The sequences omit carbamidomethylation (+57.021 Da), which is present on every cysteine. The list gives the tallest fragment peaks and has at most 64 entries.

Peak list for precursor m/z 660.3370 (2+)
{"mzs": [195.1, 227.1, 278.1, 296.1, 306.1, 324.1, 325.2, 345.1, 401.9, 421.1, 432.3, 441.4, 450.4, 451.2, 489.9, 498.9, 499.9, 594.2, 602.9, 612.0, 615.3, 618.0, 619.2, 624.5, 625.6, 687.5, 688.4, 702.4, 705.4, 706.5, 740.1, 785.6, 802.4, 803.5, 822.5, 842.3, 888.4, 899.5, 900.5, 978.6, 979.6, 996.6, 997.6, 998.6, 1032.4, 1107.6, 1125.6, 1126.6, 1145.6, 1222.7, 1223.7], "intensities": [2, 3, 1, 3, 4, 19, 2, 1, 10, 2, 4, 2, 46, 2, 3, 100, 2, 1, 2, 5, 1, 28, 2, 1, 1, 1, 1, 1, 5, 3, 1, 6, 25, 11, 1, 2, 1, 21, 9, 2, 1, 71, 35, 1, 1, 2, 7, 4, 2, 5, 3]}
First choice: PPEPPPSWSGIR
Confidence in the match: probable
Mods: none
Formula: C61H90N16O17
Calculated monoisotopic mass: 1318.6670 Da
Error: -5.7 ppm
Matched intensity: 84%
Cleavages seen: 9 of 11
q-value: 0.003
Neutral mass: 1318.659 Da
Residues whose order the peaks leave open: S9-I11
Fragment assignments:
mz,ion
296.1,a3
306.1,b3-H2O
324.1,b3
401.9,y7 2+
432.3,y4
450.4,y8 2+
489.9,y9-H2O 2+
498.9,y9 2+
602.9,y11-H2O 2+
612.0,y11 2+
702.4,b7
705.4,y6
706.5,y6 iso1
802.4,y7
803.5,y7 iso1
888.4,b8
899.5,y8
900.5,y8 iso1
996.6,y9
997.6,y9 iso1
1125.6,y10
1126.6,y10 iso1
1145.6,b11
1222.7,y11
1223.7,y11 iso1

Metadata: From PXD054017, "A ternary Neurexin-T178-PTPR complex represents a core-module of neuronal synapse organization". Species listed for the study: Mus musculus and Rattus norvegicus. The sample: material: brain membrane fraction; treatment: affinity purification with anti-NLGN3; method: Orbitrap Elite, CID top10. Proteolysis: trypsin. Dissociation method: CID. Fragment tolerance: 0.5 m/z.